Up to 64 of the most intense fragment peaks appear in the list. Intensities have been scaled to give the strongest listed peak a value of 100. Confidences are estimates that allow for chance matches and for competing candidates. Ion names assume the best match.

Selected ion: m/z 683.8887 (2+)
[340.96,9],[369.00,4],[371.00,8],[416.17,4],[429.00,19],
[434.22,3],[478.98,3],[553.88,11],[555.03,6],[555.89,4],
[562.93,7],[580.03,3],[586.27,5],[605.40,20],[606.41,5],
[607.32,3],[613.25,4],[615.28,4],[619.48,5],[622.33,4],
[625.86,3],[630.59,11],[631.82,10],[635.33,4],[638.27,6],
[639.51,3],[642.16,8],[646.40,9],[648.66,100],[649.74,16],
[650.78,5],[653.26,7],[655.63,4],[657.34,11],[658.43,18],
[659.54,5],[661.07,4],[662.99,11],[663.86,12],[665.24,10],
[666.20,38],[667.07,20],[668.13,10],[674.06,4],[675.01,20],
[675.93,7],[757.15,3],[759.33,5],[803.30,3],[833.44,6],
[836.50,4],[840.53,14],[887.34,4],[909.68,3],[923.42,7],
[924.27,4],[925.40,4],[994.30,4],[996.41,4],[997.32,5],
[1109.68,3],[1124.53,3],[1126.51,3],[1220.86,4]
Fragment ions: 586.27 is y6 | 836.50 is y8 +HI | 923.42 is y9 +S | 1109.68 is y11 +GE | 1220.86 is b12 | 416.17 is a4 | 675.01 is precursor-H2O^2 | 924.27 is y9+i
First choice: [Carbamidomethyl]-VTGESHIGGVLLK
Posterior probability: 0.35

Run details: Cleavage enzyme: trypsin. The technique used to fragment the peptides was CID. Fragments were measured at unit resolution, so match them within 0.5 m/z.